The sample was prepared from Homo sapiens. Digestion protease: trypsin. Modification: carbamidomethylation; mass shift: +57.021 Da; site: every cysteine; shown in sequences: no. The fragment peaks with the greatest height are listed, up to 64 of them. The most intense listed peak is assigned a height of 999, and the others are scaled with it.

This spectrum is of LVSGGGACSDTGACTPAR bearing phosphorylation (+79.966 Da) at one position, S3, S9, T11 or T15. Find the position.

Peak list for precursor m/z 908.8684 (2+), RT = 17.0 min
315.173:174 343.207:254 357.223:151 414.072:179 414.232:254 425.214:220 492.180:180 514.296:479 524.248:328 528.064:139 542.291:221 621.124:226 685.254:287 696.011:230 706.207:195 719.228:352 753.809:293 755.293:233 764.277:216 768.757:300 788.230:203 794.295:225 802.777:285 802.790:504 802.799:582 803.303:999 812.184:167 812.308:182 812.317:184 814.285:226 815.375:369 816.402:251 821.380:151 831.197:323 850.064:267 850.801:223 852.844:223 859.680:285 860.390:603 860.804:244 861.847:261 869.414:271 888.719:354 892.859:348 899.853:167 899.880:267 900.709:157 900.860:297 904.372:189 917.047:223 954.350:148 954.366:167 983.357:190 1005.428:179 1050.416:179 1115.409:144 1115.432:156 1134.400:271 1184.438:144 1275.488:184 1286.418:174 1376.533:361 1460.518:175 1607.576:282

The ion evidence from y6 at 755.293, y7 at 812.308 and b11 at 1005.428 matches a modified T15 and not a modification on T11. The site that agrees with y6 at 755.293, y7 at 812.308 and b10 at 904.372 is T15 and not S9. Modification at T15 explains b5 at 414.232, b7 at 542.291 and y6 at 755.293; modification at S3 does not. The modification is on T15: LVSGGGACSDTGACT[Phospho]PAR.

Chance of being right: 0.99
Explained peaks:
343.21 → y3
414.23 → b5
514.30 → a7
542.29 → b7
753.81 → y16-H3PO4^2
755.29 → y6
794.30 → y7-H2O
802.80 → y16^2
803.30 → y16^2+i
812.31 → y7
815.38 → y8-H3PO4
899.85 → precursor-H2O^2
904.37 → b10
1005.43 → b11
1115.41 → y10
1275.49 → b14-H2O
1376.53 → b15-H3PO4
1460.52 → y14